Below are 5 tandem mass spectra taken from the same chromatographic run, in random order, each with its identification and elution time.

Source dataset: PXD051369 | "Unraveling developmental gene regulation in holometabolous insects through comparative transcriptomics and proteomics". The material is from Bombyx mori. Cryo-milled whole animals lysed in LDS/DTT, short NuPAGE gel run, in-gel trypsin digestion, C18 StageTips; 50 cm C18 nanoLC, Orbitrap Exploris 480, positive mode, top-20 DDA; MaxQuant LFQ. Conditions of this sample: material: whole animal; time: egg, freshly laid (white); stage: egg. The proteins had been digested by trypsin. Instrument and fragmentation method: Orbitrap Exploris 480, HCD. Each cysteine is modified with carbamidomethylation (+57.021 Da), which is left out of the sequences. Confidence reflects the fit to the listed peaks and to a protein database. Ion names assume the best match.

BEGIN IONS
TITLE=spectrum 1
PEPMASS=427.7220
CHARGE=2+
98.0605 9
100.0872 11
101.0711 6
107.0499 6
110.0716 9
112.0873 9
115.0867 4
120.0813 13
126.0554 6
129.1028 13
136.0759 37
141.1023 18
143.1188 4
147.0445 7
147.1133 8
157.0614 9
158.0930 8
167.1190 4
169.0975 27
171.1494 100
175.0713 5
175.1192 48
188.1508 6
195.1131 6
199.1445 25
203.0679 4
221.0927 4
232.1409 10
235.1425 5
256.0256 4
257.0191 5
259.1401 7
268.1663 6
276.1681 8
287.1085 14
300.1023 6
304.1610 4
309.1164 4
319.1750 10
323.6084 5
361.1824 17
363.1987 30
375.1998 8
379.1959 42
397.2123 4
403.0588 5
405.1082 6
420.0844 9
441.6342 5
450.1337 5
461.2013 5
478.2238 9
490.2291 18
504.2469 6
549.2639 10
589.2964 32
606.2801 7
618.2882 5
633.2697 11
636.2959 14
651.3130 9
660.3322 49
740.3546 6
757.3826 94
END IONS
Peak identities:
ion	m/z
y7	757.3826
y6	660.3322
y1	175.1192
y7(2+)	379.1959
y5	589.2964
y4	490.2291
y3	361.1824
imm. R-17	112.0873
y1-17	158.0930
int PAV	268.1663
y7-17	740.3546
b2	195.1131
y2	304.1610
a2	167.1190
Ranking:
- PPAVEGER (firm)
Elution time: 29.5 minutes

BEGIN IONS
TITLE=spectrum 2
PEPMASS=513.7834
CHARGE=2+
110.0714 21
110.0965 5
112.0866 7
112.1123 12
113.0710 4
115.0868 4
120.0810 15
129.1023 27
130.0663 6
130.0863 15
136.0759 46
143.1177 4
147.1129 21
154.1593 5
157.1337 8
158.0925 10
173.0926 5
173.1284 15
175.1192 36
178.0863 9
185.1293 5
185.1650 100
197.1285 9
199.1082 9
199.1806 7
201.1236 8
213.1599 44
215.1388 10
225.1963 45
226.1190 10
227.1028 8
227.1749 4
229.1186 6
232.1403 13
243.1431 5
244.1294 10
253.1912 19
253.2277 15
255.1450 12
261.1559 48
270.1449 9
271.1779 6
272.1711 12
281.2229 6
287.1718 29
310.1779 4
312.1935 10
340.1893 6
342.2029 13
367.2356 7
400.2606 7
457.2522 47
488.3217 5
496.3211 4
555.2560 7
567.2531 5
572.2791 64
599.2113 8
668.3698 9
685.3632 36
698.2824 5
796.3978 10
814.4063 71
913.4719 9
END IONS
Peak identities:
ion	m/z
a2	185.1650
y7	814.4063
y5	572.2791
y4	457.2522
b2	213.1599
y1	175.1192
y6	685.3632
b3	342.2029
y2-17	255.1450
y2	272.1711
y1-17	158.0925
y7-18	796.3978
int QP	226.1190
y8	913.4719
int VE-28	201.1236
y5-17	555.2560
imm. R-17	112.0866
int VE	229.1186
Ranking:
- LVEIN(+0.98)GQPR (firm)
Elution time: 50.0 minutes

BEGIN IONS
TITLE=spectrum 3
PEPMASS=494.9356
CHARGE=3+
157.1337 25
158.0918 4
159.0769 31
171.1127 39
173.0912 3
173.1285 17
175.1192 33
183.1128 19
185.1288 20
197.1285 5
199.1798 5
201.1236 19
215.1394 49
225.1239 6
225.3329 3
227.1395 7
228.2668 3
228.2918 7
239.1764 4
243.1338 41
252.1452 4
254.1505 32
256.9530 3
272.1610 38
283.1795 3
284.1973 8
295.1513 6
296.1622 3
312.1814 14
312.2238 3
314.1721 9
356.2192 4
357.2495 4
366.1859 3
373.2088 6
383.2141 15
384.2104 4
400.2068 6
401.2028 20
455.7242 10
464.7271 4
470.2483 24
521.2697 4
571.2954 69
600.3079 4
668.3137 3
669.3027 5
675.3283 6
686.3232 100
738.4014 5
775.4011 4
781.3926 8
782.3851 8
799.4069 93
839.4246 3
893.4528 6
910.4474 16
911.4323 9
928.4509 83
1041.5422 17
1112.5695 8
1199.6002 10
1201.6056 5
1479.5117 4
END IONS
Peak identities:
ion	m/z
y6	686.3232
y7	799.4069
y8	928.4509
y5	571.2954
int LQ(+0.98)-28	215.1394
int LQ(+0.98)	243.1338
b2	171.1127
int ISA	272.1610
y1	175.1192
int ISA-18	254.1505
int SA	159.0769
int AL-28	157.1337
y4	470.2483
int AL	185.1288
int SALQ(+0.98)	401.2028
int IS	201.1236
int IS-18	183.1128
int IS-28	173.1285
y9	1041.5422
y8-18	910.4474
y3	383.2141
y2	312.1814
y8-18(2+)	455.7242
y11	1199.6002
y8-17	911.4323
int ALQ(+0.98)	314.1721
y7-18	781.3926
b3	284.1973
y10	1112.5695
y7-17	782.3851
y7(2+)	400.2068
y2-17	295.1513
y6-17	669.3027
y1-17	158.0918
y9(2+)	521.2697
y11(2+)	600.3079
y8(2+)	464.7271
int LQ(+0.98)L	356.2192
y6-18	668.3137
y3-17	366.1859
Ranking:
- GLISALQ(+0.98)LDTSAHR (firm)
Elution time: 86.5 minutes

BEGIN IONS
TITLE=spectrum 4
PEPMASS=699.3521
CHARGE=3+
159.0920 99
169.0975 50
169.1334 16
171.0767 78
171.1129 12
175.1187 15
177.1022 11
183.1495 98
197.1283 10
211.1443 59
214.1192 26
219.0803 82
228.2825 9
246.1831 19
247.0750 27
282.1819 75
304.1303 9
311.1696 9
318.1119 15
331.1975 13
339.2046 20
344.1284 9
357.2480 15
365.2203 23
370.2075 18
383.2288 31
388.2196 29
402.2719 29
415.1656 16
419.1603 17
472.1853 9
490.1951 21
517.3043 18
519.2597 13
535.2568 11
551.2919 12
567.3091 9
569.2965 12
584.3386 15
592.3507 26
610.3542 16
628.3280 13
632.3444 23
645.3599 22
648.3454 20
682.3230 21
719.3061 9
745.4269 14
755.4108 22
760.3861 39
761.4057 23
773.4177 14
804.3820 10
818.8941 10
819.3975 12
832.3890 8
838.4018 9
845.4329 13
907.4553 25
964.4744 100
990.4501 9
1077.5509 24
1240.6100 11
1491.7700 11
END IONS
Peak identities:
ion	m/z
y9	964.4744
a2	219.0803
int PAI	282.1819
y7	760.3861
y4	402.2719
b2	247.0750
y8	907.4553
y10	1077.5509
y6	645.3599
int PAIG	339.2046
y2	246.1831
y5	517.3043
b4	415.1656
y6-17	628.3280
b3	344.1284
Ranking:
- DMPAIGLGTYLGFDQN(+0.98)GVVK (firm)
Elution time: 113.4 minutes

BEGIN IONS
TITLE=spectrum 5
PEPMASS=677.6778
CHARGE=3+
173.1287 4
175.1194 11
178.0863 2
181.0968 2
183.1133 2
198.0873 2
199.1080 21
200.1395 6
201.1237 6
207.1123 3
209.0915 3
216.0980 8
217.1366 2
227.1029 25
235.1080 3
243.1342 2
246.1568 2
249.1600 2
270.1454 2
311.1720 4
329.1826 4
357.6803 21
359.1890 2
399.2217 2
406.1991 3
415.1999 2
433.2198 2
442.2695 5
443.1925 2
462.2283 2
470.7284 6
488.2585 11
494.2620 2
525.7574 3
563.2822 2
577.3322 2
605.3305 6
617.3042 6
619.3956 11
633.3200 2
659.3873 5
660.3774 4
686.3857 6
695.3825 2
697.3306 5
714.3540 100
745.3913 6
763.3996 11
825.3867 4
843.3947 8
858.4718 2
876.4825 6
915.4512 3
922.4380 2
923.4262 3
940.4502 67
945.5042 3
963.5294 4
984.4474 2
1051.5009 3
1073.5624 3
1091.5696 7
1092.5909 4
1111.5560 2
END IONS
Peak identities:
ion	m/z
y6	714.3540
y8	940.4502
int PE	227.1029
int PE-28	199.1080
y6(2+)	357.6803
y4	488.2585
b7	763.3996
y1	175.1194
int SQ	216.0980
y7	843.3947
b10	1091.5696
b8	876.4825
b7-18	745.3913
y5	617.3042
int SL	201.1237
b2	200.1395
y8(2+)	470.7284
b5	605.3305
y6-17	697.3306
b4	442.2695
int SL-28	173.1287
b3-18	311.1720
b3	329.1826
y7-18	825.3867
b10-18	1073.5624
b9-18	945.5042
y8-17	923.4262
y9-18(2+)	525.7574
int YA-28	207.1123
int YA	235.1080
int PE-18	209.0915
int ELY	406.1991
b2-17	183.1133
y8-18	922.4380
y2	246.1568
b8-18	858.4718
int SQ-18	198.0873
a5	577.3322
int EL	243.1342
int ENQA	443.1925
Ranking:
- AKELYASLSQPEPENQAR (firm)
Elution time: 57.5 minutes